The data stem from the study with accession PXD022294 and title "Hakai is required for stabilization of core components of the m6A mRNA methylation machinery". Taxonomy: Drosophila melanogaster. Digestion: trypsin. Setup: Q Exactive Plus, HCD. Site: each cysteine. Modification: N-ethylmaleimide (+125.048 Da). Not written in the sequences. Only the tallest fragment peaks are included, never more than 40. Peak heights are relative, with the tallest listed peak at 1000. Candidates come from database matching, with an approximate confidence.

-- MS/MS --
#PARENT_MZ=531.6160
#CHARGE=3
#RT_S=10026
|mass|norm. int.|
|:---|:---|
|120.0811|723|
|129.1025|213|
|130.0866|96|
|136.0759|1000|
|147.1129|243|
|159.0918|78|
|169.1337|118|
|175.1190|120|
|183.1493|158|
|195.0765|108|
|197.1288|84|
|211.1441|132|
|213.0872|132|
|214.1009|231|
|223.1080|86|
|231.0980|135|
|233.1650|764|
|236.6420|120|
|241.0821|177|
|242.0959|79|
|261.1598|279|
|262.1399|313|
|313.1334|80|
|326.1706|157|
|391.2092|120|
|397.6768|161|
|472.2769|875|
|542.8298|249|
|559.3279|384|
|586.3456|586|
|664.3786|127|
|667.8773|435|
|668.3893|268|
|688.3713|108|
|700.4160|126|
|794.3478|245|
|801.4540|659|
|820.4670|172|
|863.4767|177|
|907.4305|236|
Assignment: EEYSFRLPVPLDK
Estimated probability: 99%
Precursor error: +1.0 ppm
Share of listed intensity explained: 62%
Backbone bonds with an ion: 6 of 12
Neutral mass: 1591.826 Da
Peak annotations: 120.0811 = immonium F, 129.1025 = y(1)-H2O, 130.0866 = y(1)-NH3, 136.0759 = immonium Y, 147.1129 = y(1), 169.1337 = int. PV-CO, 183.1493 = int. LP-CO, 197.1288 = int. PV, 211.1441 = int. LP, 231.0980 = a(2), 236.6420 = y(4)++, 241.0821 = b(2)-H2O, 262.1399 = y(2), 326.1706 = int. PLD, 391.2092 = int. SFR, 397.6768 = b(6)-H2O++, 472.2769 = y(4), 542.8298 = y(9)++, 586.3456 = y(10)++, 667.8773 = y(11)++, 794.3478 = b(6)-H2O, 907.4305 = b(7)-H2O